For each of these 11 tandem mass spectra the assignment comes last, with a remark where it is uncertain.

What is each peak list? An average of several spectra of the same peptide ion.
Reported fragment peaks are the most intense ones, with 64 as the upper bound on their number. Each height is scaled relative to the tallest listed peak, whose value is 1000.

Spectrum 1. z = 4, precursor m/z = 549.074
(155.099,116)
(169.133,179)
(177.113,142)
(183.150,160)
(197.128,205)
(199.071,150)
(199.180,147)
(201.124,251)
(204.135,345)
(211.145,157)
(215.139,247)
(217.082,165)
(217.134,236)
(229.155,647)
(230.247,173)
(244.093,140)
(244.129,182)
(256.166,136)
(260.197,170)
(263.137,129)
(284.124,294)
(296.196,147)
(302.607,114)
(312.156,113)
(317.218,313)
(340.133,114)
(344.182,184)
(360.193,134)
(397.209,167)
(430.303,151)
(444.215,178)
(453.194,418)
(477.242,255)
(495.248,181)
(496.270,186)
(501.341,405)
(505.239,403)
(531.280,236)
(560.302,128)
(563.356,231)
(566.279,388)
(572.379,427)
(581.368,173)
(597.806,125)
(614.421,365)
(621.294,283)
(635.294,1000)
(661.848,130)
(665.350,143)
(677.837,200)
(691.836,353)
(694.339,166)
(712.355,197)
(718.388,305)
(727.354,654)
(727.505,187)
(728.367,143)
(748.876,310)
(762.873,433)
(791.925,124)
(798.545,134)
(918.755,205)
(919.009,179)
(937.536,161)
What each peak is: {"183.150": "a2", "211.145": "b2", "260.197": "y2", "501.341": "y4", "563.356": "b6-H2O", "581.368": "b6", "614.421": "y5", "727.505": "y6", "798.545": "y7", "937.536": "b9"}
Hits:
  LPVVATLNELSEEALIQILK | good, 90%
Intensity explained: 14%
Backbone bonds with an ion: 8 of 19

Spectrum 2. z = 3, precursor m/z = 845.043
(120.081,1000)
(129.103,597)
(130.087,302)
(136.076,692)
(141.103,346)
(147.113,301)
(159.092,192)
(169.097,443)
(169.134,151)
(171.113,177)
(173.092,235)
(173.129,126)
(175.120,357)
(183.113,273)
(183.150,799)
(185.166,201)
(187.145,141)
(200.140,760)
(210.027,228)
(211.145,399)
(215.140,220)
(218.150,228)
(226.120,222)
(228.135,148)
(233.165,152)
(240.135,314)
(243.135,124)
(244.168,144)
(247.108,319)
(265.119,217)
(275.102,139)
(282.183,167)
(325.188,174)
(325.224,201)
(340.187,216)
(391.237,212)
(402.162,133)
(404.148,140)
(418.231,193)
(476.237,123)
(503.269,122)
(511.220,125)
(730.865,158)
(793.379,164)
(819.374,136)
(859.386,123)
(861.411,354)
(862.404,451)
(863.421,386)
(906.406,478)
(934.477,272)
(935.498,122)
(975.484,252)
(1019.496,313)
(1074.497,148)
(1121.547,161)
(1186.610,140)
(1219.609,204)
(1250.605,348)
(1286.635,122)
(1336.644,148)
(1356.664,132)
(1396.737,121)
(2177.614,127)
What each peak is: {"120.081": "Imm-F", "129.103": "y1-H2O", "130.087": "y1-NH3", "147.113": "y1", "185.166": "a2", "200.140": "y2-H2O", "218.150": "y2", "476.237": "y4", "819.374": "y7", "906.406": "y8", "1019.496": "y9"}
Hits:
  LVM(ox)SC(cam)MTPASDGTFISIDDEEAK | tentative, 50%
  LVMSC(cam)M(ox)TPASDGTFISIDDEEAK | speculative, 35%
Positional isomers that this scan does not fully resolve.

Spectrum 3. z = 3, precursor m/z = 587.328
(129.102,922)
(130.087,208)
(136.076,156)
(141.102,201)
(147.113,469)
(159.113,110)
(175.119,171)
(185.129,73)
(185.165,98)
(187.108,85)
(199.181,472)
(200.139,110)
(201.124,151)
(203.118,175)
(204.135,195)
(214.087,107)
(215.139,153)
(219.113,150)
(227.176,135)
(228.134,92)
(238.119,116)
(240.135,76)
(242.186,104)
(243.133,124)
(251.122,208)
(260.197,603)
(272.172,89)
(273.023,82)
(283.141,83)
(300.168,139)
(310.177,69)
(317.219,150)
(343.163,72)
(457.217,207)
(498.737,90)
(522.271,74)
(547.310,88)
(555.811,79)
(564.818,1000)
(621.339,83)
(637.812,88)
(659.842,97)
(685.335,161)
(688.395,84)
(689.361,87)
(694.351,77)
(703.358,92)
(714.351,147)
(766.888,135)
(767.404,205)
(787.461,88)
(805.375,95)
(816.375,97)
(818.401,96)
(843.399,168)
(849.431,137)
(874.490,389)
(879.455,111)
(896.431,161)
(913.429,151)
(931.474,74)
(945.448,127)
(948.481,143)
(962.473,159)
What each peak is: {"129.102": "y1-H2O", "130.087": "y1-NH3", "147.113": "y1", "199.181": "a2", "227.176": "b2", "242.186": "y2-H2O", "260.197": "y2", "547.310": "y5", "694.351": "y12-H2O^2", "703.358": "y12^2", "767.404": "y13^2"}
Hits:
  LLKETLEEEKATDIK | good, 90%
Intensity explained: 31%
Backbone bonds with an ion: 5 of 14

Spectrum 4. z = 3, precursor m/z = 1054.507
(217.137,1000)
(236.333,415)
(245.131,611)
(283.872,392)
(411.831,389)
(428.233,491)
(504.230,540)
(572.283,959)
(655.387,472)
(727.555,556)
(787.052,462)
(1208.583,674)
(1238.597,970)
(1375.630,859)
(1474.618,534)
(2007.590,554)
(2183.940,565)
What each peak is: {"217.137": "a2", "245.131": "b2", "504.230": "b5", "572.283": "y4", "1208.583": "y21^2", "1238.597": "y10"}
Hits:
  MLAGMIEPTSGELLIDDHPLHFGDYSFR | tentative, 60%

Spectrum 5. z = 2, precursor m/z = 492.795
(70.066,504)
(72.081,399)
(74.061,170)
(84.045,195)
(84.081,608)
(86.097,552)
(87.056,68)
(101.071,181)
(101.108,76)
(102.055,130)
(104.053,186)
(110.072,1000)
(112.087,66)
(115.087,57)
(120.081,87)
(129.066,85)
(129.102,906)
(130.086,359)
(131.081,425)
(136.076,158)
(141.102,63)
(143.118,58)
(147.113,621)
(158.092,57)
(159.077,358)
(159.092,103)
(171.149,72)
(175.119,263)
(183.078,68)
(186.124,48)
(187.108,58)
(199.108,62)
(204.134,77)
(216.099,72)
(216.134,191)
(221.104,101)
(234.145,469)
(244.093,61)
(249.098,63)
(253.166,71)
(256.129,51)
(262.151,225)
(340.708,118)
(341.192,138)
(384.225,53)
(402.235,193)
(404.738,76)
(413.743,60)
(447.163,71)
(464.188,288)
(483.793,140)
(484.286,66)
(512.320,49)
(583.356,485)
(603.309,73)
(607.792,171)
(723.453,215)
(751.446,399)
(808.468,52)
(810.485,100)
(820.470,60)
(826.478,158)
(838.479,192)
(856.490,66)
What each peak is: {"70.066": "Imm-P", "84.045": "Imm-E-H2O", "84.081": "Imm-K-NH3", "86.097": "Imm-L/I", "101.108": "Imm-K", "102.055": "Imm-E", "112.087": "Imm-R-NH3", "129.102": "y1-H2O", "130.086": "y1-NH3", "147.113": "y1", "216.134": "y2-H2O", "234.145": "y2", "253.166": "b2-NH3", "256.129": "int. PAS", "340.708": "b6^2", "384.225": "y4-H2O", "402.235": "y4", "483.793": "precursor-H2O^2", "484.286": "precursor-NH3^2", "512.320": "b4", "583.356": "b5", "723.453": "a7", "751.446": "b7", "810.485": "a8", "820.470": "b8-H2O", "838.479": "b8"}
Hits:
  LRELAPASK | firm, 99%
Intensity explained: 54%
Backbone bonds with an ion: 5 of 8

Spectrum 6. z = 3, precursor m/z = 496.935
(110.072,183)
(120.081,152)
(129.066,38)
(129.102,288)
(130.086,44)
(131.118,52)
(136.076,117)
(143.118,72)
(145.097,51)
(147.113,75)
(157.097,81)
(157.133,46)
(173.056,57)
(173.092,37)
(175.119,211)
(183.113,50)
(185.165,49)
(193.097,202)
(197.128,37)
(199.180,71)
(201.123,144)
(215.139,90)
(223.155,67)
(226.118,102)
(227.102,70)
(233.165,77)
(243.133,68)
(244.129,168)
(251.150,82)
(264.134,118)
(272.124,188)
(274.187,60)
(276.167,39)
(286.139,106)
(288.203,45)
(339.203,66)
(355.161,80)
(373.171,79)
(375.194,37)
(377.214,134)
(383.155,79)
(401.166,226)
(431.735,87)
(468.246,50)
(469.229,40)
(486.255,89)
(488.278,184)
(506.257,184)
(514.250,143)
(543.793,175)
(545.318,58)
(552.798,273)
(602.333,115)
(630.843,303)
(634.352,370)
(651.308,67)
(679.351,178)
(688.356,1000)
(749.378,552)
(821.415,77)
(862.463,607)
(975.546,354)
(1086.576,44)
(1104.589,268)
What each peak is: {"129.102": "int. GV-CO", "157.097": "int. GV", "173.056": "int. N(deam)G", "175.119": "y1", "201.123": "a2", "215.139": "int. EL-CO", "243.133": "int. EL", "244.129": "int. DK", "272.124": "int. N(deam)GV", "276.167": "y2", "286.139": "b3", "355.161": "int. DKE-H2O", "373.171": "int. DKE", "375.194": "y6^2", "377.214": "y3", "401.166": "int. N(deam)GVE", "431.735": "y7^2", "486.255": "a5", "488.278": "y8^2", "506.257": "y4", "514.250": "b5", "543.793": "y9-H2O^2", "552.798": "y9^2", "602.333": "y10^2", "630.843": "y11^2", "634.352": "y5", "679.351": "y12-H2O^2", "688.356": "y12^2", "749.378": "y6", "862.463": "y7", "975.546": "y8", "1086.576": "y9-H2O", "1104.589": "y9"}
Hits:
  LN(deam)GVELLDKETTR | firm, 99%
Intensity explained: 75%
Backbone bonds with an ion: 12 of 12

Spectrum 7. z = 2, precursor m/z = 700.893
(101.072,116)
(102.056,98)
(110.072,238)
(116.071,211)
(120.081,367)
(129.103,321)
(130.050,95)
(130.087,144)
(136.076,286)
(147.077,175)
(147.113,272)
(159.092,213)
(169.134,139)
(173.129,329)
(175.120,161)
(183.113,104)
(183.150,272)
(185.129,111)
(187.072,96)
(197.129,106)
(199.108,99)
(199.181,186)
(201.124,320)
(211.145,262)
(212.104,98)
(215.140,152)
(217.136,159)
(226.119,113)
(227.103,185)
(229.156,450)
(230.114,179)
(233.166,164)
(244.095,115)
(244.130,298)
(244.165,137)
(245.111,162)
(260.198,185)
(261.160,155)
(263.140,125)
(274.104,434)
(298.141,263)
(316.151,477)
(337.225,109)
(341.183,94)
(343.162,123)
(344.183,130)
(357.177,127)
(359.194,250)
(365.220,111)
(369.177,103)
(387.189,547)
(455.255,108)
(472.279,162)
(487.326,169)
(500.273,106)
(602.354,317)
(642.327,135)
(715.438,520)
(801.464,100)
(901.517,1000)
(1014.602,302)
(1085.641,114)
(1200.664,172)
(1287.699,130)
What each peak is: {"101.072": "Imm-Q", "129.103": "y1-H2O", "130.087": "y1-NH3", "147.113": "y1", "159.092": "Imm-W", "173.129": "a2", "183.113": "b2-H2O", "185.129": "int. AL", "187.072": "int. DA", "201.124": "b2", "244.095": "int. DQ", "260.198": "y2", "274.104": "int. SDA", "298.141": "b3-H2O", "316.151": "b3", "343.162": "int. DQV", "357.177": "int. LDQ", "359.194": "a4", "369.177": "b4-H2O", "387.189": "b4", "472.279": "a5", "487.326": "y4", "500.273": "b5", "602.354": "y5", "715.438": "y6", "901.517": "y7", "1014.602": "y8", "1085.641": "y9", "1200.664": "y10", "1287.699": "y11"}
Hits:
  LSDALWLDQVLK | firm, 99%
Intensity explained: 57%
Backbone bonds with an ion: 10 of 11

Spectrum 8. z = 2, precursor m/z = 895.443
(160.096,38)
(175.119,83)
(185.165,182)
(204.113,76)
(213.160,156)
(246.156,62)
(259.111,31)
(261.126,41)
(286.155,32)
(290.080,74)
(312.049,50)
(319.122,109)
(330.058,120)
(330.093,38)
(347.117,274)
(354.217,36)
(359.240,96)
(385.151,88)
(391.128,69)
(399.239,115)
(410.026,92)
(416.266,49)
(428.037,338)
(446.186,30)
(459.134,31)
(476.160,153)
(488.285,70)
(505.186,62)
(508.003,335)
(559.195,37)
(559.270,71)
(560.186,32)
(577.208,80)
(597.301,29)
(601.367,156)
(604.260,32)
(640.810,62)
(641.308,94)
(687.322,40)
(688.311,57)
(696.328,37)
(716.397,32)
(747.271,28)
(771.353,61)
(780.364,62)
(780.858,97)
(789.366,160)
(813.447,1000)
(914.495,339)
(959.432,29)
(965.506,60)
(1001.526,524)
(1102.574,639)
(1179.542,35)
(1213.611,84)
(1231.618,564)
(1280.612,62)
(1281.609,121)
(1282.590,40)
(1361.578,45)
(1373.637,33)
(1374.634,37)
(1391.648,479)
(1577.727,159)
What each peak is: {"175.119": "y1", "185.165": "a2", "213.160": "b2", "246.156": "y2", "286.155": "int. VW", "290.080": "int. C(cam)E", "319.122": "int. WC(cam)-CO", "347.117": "int. WC(cam)", "359.240": "y3", "391.128": "int. C(cam)ET", "399.239": "b3", "446.186": "int. VWC(cam)", "476.160": "int. WC(cam)E", "488.285": "y4", "559.270": "b4", "577.208": "int. WC(cam)ET", "601.367": "y5", "687.322": "y12-H2O^2", "688.311": "b5", "696.328": "y12^2", "716.397": "y6", "771.353": "b6-H2O", "780.364": "y13-H2O^2", "780.858": "y13-NH3^2", "789.366": "b6", "813.447": "y7", "914.495": "y8", "959.432": "b8-H2O", "1001.526": "y9", "1102.574": "y10", "1213.611": "y11-H2O", "1231.618": "y11", "1373.637": "y12-H2O", "1374.634": "y12-H2O iso1", "1391.648": "y12", "1577.727": "y13"}
Hits:
  LVWC(cam)ETSTPDLELAR | firm, 99%
Intensity explained: 75%
Backbone bonds with an ion: 13 of 14

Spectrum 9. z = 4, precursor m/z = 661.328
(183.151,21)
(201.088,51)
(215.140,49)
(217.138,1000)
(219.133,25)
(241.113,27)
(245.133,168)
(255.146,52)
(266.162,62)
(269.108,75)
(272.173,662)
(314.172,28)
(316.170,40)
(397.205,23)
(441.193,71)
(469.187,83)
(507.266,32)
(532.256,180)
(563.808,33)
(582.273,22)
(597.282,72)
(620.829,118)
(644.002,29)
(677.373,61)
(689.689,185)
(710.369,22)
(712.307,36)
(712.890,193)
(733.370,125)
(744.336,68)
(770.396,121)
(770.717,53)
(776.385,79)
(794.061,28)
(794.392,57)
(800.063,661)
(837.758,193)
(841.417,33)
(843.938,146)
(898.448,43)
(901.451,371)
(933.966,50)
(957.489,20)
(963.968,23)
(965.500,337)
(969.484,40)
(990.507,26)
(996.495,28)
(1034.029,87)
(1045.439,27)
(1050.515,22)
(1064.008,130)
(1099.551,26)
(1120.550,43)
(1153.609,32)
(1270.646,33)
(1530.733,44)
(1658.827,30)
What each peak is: {"201.088": "int. AE", "217.138": "a2", "241.113": "int. MH-CO", "245.133": "b2", "255.146": "y2-NH3", "266.162": "int. HK", "269.108": "int. MH", "272.173": "y2", "314.172": "int. IAE", "316.170": "b3", "397.205": "int. MHK", "469.187": "int. AEMH", "507.266": "y8^2", "532.256": "y4", "563.808": "y9^2", "620.829": "y10^2", "644.002": "y16^3", "677.373": "y11^2", "689.689": "y17^3", "712.890": "y12^2", "733.370": "y18^3", "744.336": "y6", "770.396": "y13^2", "776.385": "y19^3", "800.063": "y20^3", "837.758": "y21^3", "841.417": "b7", "843.938": "y14^2", "901.451": "y15^2", "965.500": "y16^2", "996.495": "y8-NH3", "1034.029": "y17^2", "1099.551": "y18^2"}
Hits:
  MIAEMHKDFDALNILRPDMEPR | firm, 99%
Intensity explained: 84%
Backbone bonds with an ion: 17 of 21

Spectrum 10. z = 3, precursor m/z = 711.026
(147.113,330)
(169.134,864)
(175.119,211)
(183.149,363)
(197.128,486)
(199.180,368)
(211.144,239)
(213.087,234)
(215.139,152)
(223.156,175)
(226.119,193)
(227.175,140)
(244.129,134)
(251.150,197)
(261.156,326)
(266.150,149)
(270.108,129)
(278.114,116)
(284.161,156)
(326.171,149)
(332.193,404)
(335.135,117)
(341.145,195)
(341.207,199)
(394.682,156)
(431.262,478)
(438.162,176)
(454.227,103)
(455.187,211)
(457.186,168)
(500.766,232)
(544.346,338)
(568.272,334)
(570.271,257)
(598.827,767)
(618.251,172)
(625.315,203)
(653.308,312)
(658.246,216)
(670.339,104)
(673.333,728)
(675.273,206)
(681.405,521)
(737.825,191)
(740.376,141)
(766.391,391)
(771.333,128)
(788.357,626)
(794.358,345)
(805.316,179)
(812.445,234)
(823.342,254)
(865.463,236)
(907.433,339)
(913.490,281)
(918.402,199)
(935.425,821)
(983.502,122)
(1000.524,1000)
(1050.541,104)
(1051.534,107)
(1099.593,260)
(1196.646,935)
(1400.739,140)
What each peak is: {"147.113": "y1", "169.134": "int. PV-CO", "183.149": "a2", "197.128": "int. PV", "211.144": "b2", "213.087": "int. PN(deam)", "223.156": "int. HI-CO", "244.129": "y2-NH3", "251.150": "int. HI", "261.156": "y2", "266.150": "int. PVS-H2O", "270.108": "int. PN(deam)G", "278.114": "int. NY", "284.161": "int. PVS", "326.171": "b3", "332.193": "y3", "335.135": "int. NYG", "341.145": "int. PN(deam)GA", "341.207": "y6^2", "431.262": "y4", "454.227": "b5", "455.187": "int. PN(deam)GAN", "457.186": "int. STMH", "500.766": "y9^2", "544.346": "y5", "568.272": "b6", "598.827": "y11^2", "618.251": "int. PN(deam)GANY", "653.308": "int. PVSTMH", "673.333": "y19^3", "681.405": "y6", "771.333": "b8-NH3", "788.357": "b8", "812.445": "y7", "907.433": "a9", "913.490": "y8", "918.402": "b9-NH3", "935.425": "b9", "983.502": "y9-NH3", "1000.524": "y9", "1099.593": "y10", "1196.646": "y11", "1400.739": "y13"}
Hits:
  LPN(deam)GANYGFPVSTMHIVANK | good, 95%
Intensity explained: 77%
Backbone bonds with an ion: 18 of 19

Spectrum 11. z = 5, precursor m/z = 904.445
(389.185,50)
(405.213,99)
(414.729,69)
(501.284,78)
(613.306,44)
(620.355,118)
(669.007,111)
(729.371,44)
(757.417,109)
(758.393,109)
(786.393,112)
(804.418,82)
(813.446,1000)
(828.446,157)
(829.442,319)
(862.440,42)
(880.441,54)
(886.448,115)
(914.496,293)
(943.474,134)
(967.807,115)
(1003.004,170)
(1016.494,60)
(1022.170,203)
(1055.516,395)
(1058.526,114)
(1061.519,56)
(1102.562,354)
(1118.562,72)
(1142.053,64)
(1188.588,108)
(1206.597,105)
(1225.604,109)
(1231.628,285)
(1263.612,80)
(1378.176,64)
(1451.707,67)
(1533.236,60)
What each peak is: {"389.185": "b3", "414.729": "y7^2", "620.355": "y5", "669.007": "y17^3", "757.417": "y6", "758.393": "b6", "804.418": "y20^3", "828.446": "y7", "880.441": "y22^3", "886.448": "b7", "943.474": "y8", "967.807": "y24^3", "1003.004": "y17^2", "1022.170": "y25^3", "1118.562": "b18^2", "1142.053": "y19^2", "1263.612": "y21^2"}
Hits:
  LQM(ox)QQLQQNNIVYFDLDKYDIRSDFAQMLDAHANFLR | good, 90%
Intensity explained: 32%
Backbone bonds with an ion: 14 of 36

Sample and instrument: The specimen is from Escherichia coli. How were the ions fragmented? By HCD.